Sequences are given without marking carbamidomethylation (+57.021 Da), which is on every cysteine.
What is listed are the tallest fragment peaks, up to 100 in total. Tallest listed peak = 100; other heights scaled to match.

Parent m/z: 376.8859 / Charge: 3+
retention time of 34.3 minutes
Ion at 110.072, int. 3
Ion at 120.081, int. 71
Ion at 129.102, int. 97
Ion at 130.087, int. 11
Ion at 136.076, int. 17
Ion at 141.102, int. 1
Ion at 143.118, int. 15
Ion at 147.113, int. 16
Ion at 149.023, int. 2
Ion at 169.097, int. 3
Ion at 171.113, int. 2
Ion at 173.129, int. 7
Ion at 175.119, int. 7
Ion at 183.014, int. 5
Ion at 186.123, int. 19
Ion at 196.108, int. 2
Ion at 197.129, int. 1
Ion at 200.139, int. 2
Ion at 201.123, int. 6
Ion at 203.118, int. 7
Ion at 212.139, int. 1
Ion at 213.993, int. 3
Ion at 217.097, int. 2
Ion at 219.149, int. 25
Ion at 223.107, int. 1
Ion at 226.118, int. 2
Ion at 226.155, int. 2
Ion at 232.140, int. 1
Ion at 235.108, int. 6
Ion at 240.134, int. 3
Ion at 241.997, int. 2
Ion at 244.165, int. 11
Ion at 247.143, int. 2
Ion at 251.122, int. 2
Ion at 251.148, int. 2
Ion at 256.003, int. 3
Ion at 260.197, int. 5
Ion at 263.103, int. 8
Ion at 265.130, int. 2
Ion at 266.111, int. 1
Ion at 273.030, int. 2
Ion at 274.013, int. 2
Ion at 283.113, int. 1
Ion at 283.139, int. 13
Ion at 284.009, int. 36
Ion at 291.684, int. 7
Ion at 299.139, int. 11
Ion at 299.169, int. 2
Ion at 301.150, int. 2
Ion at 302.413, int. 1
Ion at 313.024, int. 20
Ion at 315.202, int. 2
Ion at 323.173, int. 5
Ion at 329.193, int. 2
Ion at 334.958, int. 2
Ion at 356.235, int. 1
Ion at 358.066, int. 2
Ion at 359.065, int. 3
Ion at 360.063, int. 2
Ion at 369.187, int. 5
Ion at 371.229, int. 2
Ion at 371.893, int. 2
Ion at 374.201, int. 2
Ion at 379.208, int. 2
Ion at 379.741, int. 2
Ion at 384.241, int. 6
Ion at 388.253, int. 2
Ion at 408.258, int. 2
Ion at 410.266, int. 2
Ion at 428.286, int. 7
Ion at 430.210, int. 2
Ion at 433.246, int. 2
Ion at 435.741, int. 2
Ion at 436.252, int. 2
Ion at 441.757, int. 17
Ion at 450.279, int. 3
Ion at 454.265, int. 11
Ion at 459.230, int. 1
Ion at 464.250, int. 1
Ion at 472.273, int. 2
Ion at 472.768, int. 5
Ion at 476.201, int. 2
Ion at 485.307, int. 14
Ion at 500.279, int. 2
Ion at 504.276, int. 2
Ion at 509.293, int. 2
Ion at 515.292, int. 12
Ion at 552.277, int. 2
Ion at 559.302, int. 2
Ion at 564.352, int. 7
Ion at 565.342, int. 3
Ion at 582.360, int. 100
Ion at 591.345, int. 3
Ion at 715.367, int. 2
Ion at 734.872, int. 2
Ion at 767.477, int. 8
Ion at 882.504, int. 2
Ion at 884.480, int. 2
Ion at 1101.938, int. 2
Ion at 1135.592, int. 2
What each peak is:
m/z 120.081: imm(F)
m/z 129.102: y1-H2O
m/z 130.087: y1-NH3
m/z 147.113: y1
m/z 186.123: internal-GK
m/z 219.149: a2
m/z 226.118: internal-PQ
m/z 226.155: internal-KP
m/z 235.108: internal-FD-CO
m/z 247.143: b2
m/z 260.197: y2
m/z 263.103: internal-FD
m/z 291.684: y5 2+
m/z 301.150: internal-DGK
m/z 323.173: internal-PPQ
m/z 371.229: y3-NH3
m/z 384.241: y7 2+
m/z 388.253: y3
m/z 433.246: y8-NH3 2+
m/z 436.252: internal-PPQL
m/z 441.757: y8 2+
m/z 485.307: y4
m/z 515.292: y9 2+
m/z 582.360: y5
m/z 767.477: y7
m/z 882.504: y8
Sequence: VFDGKPPQLK
P(correct): 99%
Modifications: none
Formula: C53H85N13O14
Theoretical neutral mass: 1127.6339 Da
Cleavages seen: 8 of 9
Protein: Flap endonuclease 1 (FEN1, P39748)
Location: 84-93
Protein's organism: Homo sapiens
Observed mass: 1127.636 Da
Order not fixed by the main ion series: G4-K5

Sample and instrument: Species sampled: Homo sapiens. Peptides were fragmented with HCD.